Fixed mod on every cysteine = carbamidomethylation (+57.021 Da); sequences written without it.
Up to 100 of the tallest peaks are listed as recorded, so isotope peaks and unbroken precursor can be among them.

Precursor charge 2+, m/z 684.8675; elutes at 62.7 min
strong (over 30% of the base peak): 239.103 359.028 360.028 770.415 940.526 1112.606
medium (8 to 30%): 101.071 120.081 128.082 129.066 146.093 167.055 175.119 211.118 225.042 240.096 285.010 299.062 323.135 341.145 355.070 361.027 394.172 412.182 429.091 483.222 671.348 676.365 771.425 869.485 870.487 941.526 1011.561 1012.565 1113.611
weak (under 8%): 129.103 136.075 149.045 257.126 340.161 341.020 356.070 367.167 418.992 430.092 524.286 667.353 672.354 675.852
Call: QQTAAVVFFTTR
Probability: 0.99
PTMs: none
Chemical formula: C62H97N17O18
Calculated mass: 1367.7197 Da
Precursor mass error: +0.5 ppm
Matched intensity: 48%
Cleavages seen: 8 of 11
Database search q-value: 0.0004
Residues the ladder does not order: F9-T11
Peaks accounted for:
- y6, 770.415
- y8, 940.526
- y10, 1112.606
- Imm-F, 120.081
- y10+i, 1113.611
- b2-NH3, 240.096
- b3-NH3, 341.145
- y7, 869.485
- y5, 671.348
- y9, 1011.561
- y8+i, 941.526
- b4-NH3, 412.182
- y1, 175.119
- y7+i, 870.487
- y6+i, 771.425
- y9+i, 1012.565
- a1, 101.071
- b5-NH3, 483.222
- y5+i, 672.354
- b2, 257.126
- y4, 524.286
- parent-H2O²⁺, 675.852
- b3-H2O, 340.161

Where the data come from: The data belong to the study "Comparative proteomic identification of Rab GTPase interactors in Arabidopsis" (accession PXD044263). Sampled organism(s): Arabidopsis thaliana. Experimental condition: strain: Col-0; material: roots; treatment: naphthyl acetic acid; dose: 5 µM; time: 3 days after treatment (17 days growth); medium: 0.3x Murashige and Skoog, 1% sucrose, liquid; extract: anti-GFP co-immunoprecipitation of crosslinked microsomes. For digestion, trypsin was used. Measured on Q Exactive.